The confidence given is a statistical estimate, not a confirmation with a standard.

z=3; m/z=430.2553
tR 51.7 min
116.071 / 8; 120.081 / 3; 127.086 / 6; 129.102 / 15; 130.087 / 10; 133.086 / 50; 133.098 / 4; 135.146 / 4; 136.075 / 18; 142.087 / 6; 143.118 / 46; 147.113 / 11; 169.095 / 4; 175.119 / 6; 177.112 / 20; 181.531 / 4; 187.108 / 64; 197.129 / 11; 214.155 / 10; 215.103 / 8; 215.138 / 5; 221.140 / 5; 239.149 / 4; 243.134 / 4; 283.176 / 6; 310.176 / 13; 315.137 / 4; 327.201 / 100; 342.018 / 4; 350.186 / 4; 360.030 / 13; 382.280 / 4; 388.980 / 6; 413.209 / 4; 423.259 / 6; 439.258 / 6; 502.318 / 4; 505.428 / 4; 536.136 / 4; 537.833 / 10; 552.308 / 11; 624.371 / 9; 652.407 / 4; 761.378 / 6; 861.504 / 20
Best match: DVAK(+14.02)PVIELYK
Match confidence: 90%
Mods: methylation on K4 | Elemental formula: C61H101N13O17 | Explained intensity: 36% | Source protein: Adenylate kinase 4, mitochondrial (AK4, P27144) | Taxon: Homo sapiens | Neutral mass: 1287.744 Da
What each peak is: y1+ at 147.113, y2+ at 310.176, y3+ at 423.259, y4+ at 552.308, y7+ at 861.504, y8++ at 502.318, y9++ at 537.833, b2+ at 215.103, b6+ at 624.371, y1-H2O+ at 129.102, y1-NH3+ at 130.087, a2+ at 187.108, internal PVIE at 439.258, imm(Y) at 136.075

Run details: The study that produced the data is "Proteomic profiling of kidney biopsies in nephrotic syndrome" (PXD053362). The sample under study is from Homo sapiens. Conditions of this sample: material: laser-microdissected kidney biopsy tissue (FFPE); clinical group: idiopathic nephrotic syndrome. Proteolytic enzyme: trypsin. Mass spectrometer: Orbitrap Exploris 480. Fragmentation method: HCD.